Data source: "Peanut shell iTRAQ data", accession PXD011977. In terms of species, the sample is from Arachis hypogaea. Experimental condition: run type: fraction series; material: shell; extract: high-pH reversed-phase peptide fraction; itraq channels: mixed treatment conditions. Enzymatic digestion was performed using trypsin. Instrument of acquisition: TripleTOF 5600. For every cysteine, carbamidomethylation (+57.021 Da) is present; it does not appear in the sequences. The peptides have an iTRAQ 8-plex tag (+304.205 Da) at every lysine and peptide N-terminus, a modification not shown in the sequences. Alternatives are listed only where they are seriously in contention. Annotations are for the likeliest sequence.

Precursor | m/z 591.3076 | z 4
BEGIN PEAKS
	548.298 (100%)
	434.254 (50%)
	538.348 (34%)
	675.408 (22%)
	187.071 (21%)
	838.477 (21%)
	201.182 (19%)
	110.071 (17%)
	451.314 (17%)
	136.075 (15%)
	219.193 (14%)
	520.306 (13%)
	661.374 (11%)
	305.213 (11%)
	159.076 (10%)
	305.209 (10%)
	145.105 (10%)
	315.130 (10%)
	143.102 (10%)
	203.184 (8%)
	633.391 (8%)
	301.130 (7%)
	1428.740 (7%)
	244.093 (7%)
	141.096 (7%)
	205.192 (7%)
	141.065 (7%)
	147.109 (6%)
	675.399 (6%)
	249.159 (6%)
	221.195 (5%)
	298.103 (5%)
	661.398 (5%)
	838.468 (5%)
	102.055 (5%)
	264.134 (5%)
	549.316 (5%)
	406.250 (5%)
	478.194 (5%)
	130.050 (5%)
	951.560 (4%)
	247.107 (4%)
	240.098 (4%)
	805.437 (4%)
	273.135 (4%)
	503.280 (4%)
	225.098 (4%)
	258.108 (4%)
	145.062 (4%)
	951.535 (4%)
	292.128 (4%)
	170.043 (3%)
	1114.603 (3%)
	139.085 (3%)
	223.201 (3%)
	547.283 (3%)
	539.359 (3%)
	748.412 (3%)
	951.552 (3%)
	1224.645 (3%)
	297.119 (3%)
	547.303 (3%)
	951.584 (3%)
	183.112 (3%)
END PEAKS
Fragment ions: 451.314 is y1, 538.348 is y2, 675.408 is y3, 838.468 is y4, 951.560 is y5, 1114.603 is y6, 1428.740 is y9, 434.254 is b1, 548.298 is b2, 661.374 is b3, 748.412 is b4, 805.437 is b5, 1224.645 is y7-H2O, 520.306 is a2, 633.391 is a3, 145.062 is int SG, 159.076 is int GE-CO, 187.071 is int GE, 225.098 is int HS, 240.098 is int EQ-H2O, 244.093 is int GEG, 258.108 is int EQ, 264.134 is int QY-CO, 273.135 is int YH-CO, 292.128 is int QY, 297.119 is int GEQ-H2O, 301.130 is int YH, 315.130 is int GEQ, 478.194 is int GEQY, 102.055 is imm(E), 110.071 is imm(H), 136.075 is imm(Y), 305.213 is cleaved tag
Best hit: ENLSGEGEQYIYHSK
Confidence: 99%
PTMs: only the fixed ones; Formula: C90[13C]14H160N26[15N]2O34; Intensity explained: 68%; Order not shown by the fragments: G7-Q9